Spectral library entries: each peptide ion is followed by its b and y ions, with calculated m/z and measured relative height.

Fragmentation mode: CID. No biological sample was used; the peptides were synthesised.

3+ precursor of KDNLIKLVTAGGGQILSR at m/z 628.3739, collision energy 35
(188.121 : 1) "y3++"
(236.132 : 4) "b4++"
(244.129 : 26) "b2"
(262.151 : 59) "y2"
(292.674 : 4) "b5++"
(337.203 : 8) "y6++"
(358.172 : 25) "b3"
(365.714 : 10) "y7++"
(375.235 : 120) "y3"
(394.225 : 17) "y8++"
(413.263 : 60) "b7++"
(429.743 : 46) "y9++"
(462.797 : 158) "b8++"
(471.256 : 87) "b4"
(480.267 : 68) "y10++"
(488.319 : 131) "y4"
(513.321 : 245) "b9++"
(529.801 : 57) "y11++"
(548.840 : 181) "b10++"
(577.351 : 129) "b11++"
(584.340 : 391) "b5"
(586.343 : 97) "y12++"
(605.861 : 83) "b12++"
(616.378 : 313) "y5"
(634.372 : 11) "b13++"
(650.391 : 118) "y13++"
(673.399 : 170) "y6"
(698.401 : 129) "b14++"
(706.933 : 109) "y14++"
(712.435 : 125) "b6"
(730.421 : 373) "y7"
(754.943 : 95) "b15++"
(763.475 : 56) "y15++"
(787.442 : 999) "y8"
(811.485 : 150) "b16++"
(820.496 : 177) "y16++"
(825.519 : 84) "b7"
(855.001 : 57) "b17++"
(858.479 : 415) "y9"
(878.010 : 626) "y17++"
(924.588 : 109) "b8"
(959.527 : 396) "y10"
(1025.635 : 29) "b9"
(1058.595 : 53) "y11"
(1096.672 : 11) "b10"
(1153.694 : 11) "b11"
(1171.679 : 24) "y12"
(1210.715 : 4) "b12"
(1267.737 : 4) "b13"
(1299.774 : 4) "y13"
(1395.795 : 2) "b14"
(1525.942 : 1) "y15"

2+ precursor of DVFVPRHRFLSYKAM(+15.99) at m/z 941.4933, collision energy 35
(362.171 : 34) "b3"
(365.185 : 14) "y3"
(426.230 : 3) "b7++"
(438.220 : 5) "y7++"
(504.280 : 12) "b8++"
(516.271 : 9) "y8++"
(528.249 : 21) "y4"
(558.292 : 11) "b5"
(584.800 : 14) "y9++"
(615.281 : 19) "y5"
(634.357 : 13) "b10++"
(714.393 : 63) "b6"
(759.404 : 33) "b12++"
(760.911 : 23) "y12++"
(823.452 : 204) "b13++"
(834.446 : 31) "y13++"
(851.452 : 77) "b7"
(858.970 : 321) "b14++"
(875.433 : 315) "y7"
(883.980 : 999) "y14++"
(1007.553 : 30) "b8"
(1031.534 : 20) "y8"
(1154.622 : 9) "b9"
(1168.593 : 84) "y9"
(1267.706 : 3) "b10"
(1324.694 : 4) "y10"
(1421.747 : 9) "y11"

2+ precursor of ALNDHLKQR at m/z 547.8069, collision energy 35
(175.119 : 232) "y1"
(185.128 : 102) "b2"
(276.132 : 19) "b5++"
(299.171 : 40) "b3"
(303.178 : 315) "y2"
(341.211 : 673) "y5++"
(396.722 : 28) "b7++"
(398.725 : 165) "y6++"
(414.198 : 392) "b4"
(431.272 : 596) "y3"
(455.746 : 999) "y7++"
(460.751 : 26) "b8++"
(512.288 : 325) "y8++"
(544.357 : 95) "y4"
(551.257 : 92) "b5"
(664.341 : 330) "b6"
(681.415 : 822) "y5"
(792.436 : 39) "b7"
(796.442 : 107) "y6"
(910.485 : 265) "y7"

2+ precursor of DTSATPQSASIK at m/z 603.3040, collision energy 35
(217.082 : 52) "b2"
(260.197 : 23) "y2"
(304.114 : 16) "b3"
(317.182 : 14) "y6++"
(347.229 : 87) "y3"
(365.708 : 12) "y7++"
(375.151 : 75) "b4"
(416.232 : 31) "y8++"
(418.266 : 20) "y4"
(451.751 : 1) "y9++"
(476.199 : 380) "b5"
(495.267 : 193) "y10++"
(505.298 : 47) "y5"
(545.791 : 12) "y11++"
(573.251 : 15) "b6"
(633.357 : 11) "y6"
(701.310 : 25) "b7"
(730.409 : 999) "y7"
(788.342 : 14) "b8"
(831.457 : 526) "y8"
(859.379 : 62) "b9"
(902.494 : 140) "y9"
(946.411 : 24) "b10"
(989.526 : 190) "y10"
(1059.495 : 34) "b11"

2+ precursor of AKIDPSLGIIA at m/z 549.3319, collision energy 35
(200.139 : 34) "b2"
(203.139 : 146) "y2"
(263.155 : 1) "b5++"
(313.223 : 41) "b3"
(316.223 : 5) "y3"
(363.213 : 1) "b7++"
(373.245 : 38) "y4"
(391.724 : 8) "b8++"
(428.250 : 193) "b4"
(448.266 : 271) "b9++"
(486.329 : 20) "y5"
(504.808 : 999) "b10++"
(525.303 : 24) "b5"
(573.361 : 16) "y6"
(612.335 : 17) "b6"
(670.413 : 165) "y7"
(725.419 : 96) "b7"
(782.441 : 37) "b8"
(785.440 : 30) "y8"
(895.525 : 633) "b9"
(898.524 : 40) "y9"
(1008.609 : 19) "b10"

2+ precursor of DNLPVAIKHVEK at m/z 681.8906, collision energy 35
(230.077 : 181) "b2"
(276.155 : 64) "y2"
(343.161 : 78) "b3"
(375.224 : 54) "y3"
(377.235 : 40) "y6++"
(426.253 : 37) "b8++"
(440.214 : 32) "b4"
(462.287 : 78) "y8++"
(510.814 : 705) "y9++"
(512.283 : 276) "y4"
(539.282 : 62) "b5"
(544.317 : 131) "b10++"
(567.356 : 336) "y10++"
(608.838 : 249) "b11++"
(610.320 : 157) "b6"
(624.377 : 999) "y11++"
(640.378 : 354) "y5"
(723.404 : 97) "b7"
(753.462 : 133) "y6"
(824.499 : 231) "y7"
(923.567 : 58) "y8"
(988.557 : 58) "b9"
(1020.620 : 729) "y9"
(1087.626 : 141) "b10"
(1133.704 : 29) "y10"
(1216.668 : 178) "b11"

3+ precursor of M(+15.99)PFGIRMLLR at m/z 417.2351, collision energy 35
(144.605 : 1) "y2++"
(175.119 : 23) "y1"
(201.147 : 14) "y3++"
(245.095 : 65) "b2"
(266.667 : 2) "y4++"
(288.203 : 66) "y2"
(344.718 : 61) "y5++"
(359.689 : 20) "b6++"
(392.164 : 57) "b3"
(401.260 : 73) "y6++"
(401.287 : 73) "y3"
(425.209 : 9) "b7++"
(429.771 : 999) "y7++"
(449.185 : 6) "b4"
(481.751 : 14) "b8++"
(503.305 : 427) "y8++"
(532.328 : 47) "y4"
(551.831 : 908) "y9++"
(562.269 : 3) "b5"
(688.429 : 4) "y5"
(718.370 : 1) "b6"
(849.411 : 1) "b7"
(962.495 : 1) "b8"

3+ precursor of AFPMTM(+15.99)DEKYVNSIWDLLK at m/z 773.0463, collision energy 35
(219.113 : 20) "b2"
(260.197 : 62) "y2"
(316.166 : 23) "b3"
(373.281 : 60) "y3"
(394.239 : 12) "y6++"
(437.755 : 21) "y7++"
(447.206 : 57) "b4"
(488.308 : 90) "y4"
(494.777 : 94) "y8++"
(534.230 : 20) "b9++"
(544.311 : 120) "y9++"
(548.254 : 77) "b5"
(615.762 : 167) "b10++"
(665.296 : 380) "b11++"
(674.387 : 456) "y5"
(689.890 : 130) "y11++"
(695.289 : 335) "b6"
(722.318 : 271) "b12++"
(754.411 : 999) "y12++"
(765.834 : 59) "b13++"
(787.471 : 118) "y6"
(810.316 : 89) "b7"
(811.925 : 98) "y13++"
(822.376 : 197) "b14++"
(874.503 : 203) "y7"
(885.443 : 245) "y14++"
(935.966 : 187) "y15++"
(939.359 : 56) "b8"
(972.929 : 122) "b16++"
(988.546 : 435) "y8"
(1029.471 : 182) "b17++"
(1067.454 : 56) "b9"
(1086.013 : 149) "b18++"
(1087.615 : 121) "y9"
(1123.547 : 26) "y18++"
(1230.517 : 47) "b10"
(1250.678 : 23) "y10"
(1329.585 : 43) "b11"
(1378.773 : 6) "y11"
(1507.816 : 3) "y12"

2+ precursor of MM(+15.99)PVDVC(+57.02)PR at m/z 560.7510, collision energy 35
(175.119 : 3) "y1"
(266.139 : 1) "y4++"
(272.172 : 8) "y2"
(279.083 : 214) "b2"
(376.136 : 4) "b3"
(421.713 : 139) "y7++"
(432.202 : 25) "y3"
(475.204 : 38) "b4"
(495.231 : 35) "y8++"
(531.271 : 56) "y4"
(590.231 : 37) "b5"
(646.298 : 54) "y5"
(689.300 : 16) "b6"
(745.366 : 9) "y6"
(842.419 : 999) "y7"
(849.330 : 8) "b7"
(989.454 : 4) "y8"

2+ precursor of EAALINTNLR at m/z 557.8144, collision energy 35
(175.119 : 21) "y1"
(201.087 : 23) "b2"
(272.124 : 103) "b3"
(288.203 : 36) "y2"
(309.172 : 1) "y5++"
(365.714 : 14) "y6++"
(385.208 : 140) "b4"
(402.246 : 67) "y3"
(422.256 : 50) "y7++"
(457.775 : 91) "y8++"
(493.293 : 13) "y9++"
(498.292 : 161) "b5"
(503.294 : 141) "y4"
(612.335 : 23) "b6"
(617.337 : 999) "y5"
(713.383 : 63) "b7"
(730.421 : 691) "y6"
(827.426 : 8) "b8"
(843.505 : 121) "y7"
(914.542 : 65) "y8"
(940.510 : 13) "b9"
(985.579 : 1) "y9"

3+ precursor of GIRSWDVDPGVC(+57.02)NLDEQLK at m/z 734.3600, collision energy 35
(260.197 : 20) "y2"
(327.214 : 11) "b3"
(358.180 : 5) "b6++"
(373.208 : 4) "y6++"
(388.255 : 38) "y3"
(407.714 : 17) "b7++"
(414.246 : 12) "b4"
(430.230 : 11) "y7++"
(465.227 : 63) "b8++"
(510.245 : 226) "y8++"
(513.754 : 11) "b9++"
(517.298 : 76) "y4"
(542.265 : 98) "b10++"
(559.779 : 51) "y9++"
(588.290 : 16) "y10++"
(591.799 : 483) "b11++"
(600.325 : 33) "b5"
(632.325 : 206) "y5"
(636.816 : 999) "y11++"
(671.814 : 209) "b12++"
(694.330 : 272) "y12++"
(715.352 : 63) "b6"
(728.836 : 9) "b13++"
(745.409 : 83) "y6"
(785.378 : 266) "b14++"
(801.377 : 11) "y14++"
(814.421 : 176) "b7"
(842.891 : 47) "b15++"
(859.452 : 157) "y7"
(894.417 : 4) "y15++"
(907.412 : 77) "b16++"
(929.448 : 965) "b8"
(971.442 : 129) "b17++"
(1015.984 : 10) "y17++"
(1019.483 : 610) "y8"
(1026.500 : 6) "b9"
(1027.984 : 372) "b18++"
(1072.526 : 3) "y18++"
(1083.522 : 76) "b10"
(1118.551 : 33) "y9"
(1175.573 : 30) "y10"
(1182.590 : 108) "b11"
(1272.625 : 59) "y11"
(1342.621 : 4) "b12"
(1387.652 : 9) "y12"
(1569.748 : 1) "b14"
(1787.827 : 1) "y15"

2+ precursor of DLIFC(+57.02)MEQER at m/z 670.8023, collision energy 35
(229.118 : 154) "b2"
(304.162 : 64) "y2"
(342.202 : 278) "b3"
(346.655 : 3) "y5++"
(426.671 : 18) "y6++"
(432.220 : 131) "y3"
(489.271 : 115) "b4"
(500.205 : 153) "y7++"
(556.747 : 478) "y8++"
(561.263 : 129) "y4"
(613.289 : 14) "y9++"
(649.301 : 139) "b5"
(692.303 : 173) "y5"
(780.342 : 87) "b6"
(852.334 : 434) "y6"
(909.384 : 97) "b7"
(999.402 : 999) "y7"
(1037.443 : 82) "b8"
(1112.486 : 89) "y8"
(1166.486 : 65) "b9"